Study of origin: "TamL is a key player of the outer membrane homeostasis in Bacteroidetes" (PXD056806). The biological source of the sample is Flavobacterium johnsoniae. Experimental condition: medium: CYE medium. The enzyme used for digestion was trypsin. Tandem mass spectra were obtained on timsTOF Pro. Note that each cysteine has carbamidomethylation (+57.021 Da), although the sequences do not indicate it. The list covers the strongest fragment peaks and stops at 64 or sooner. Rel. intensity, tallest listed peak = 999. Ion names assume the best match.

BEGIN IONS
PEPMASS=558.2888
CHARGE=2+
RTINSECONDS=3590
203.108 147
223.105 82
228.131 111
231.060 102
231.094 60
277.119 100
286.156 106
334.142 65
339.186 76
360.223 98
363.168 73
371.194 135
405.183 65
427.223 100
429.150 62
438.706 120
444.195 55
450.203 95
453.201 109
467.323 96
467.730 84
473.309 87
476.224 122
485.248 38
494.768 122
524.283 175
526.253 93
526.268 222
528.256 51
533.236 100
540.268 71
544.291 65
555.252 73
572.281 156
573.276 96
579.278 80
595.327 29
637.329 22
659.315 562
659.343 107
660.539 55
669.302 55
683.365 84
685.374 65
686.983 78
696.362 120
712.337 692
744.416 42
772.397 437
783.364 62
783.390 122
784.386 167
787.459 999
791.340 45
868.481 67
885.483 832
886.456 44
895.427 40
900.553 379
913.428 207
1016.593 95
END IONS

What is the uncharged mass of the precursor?
In daltons, 1114.563, from (m/z − 1.00728) × 2.

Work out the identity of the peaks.
231.094 b2, 485.248 y3, 544.291 b5, 555.252 y4-NH3, 572.281 y4, 659.315 y5, 772.397 y6, 885.483 y7

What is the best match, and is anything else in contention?
TEILSSFYR, probability 0.99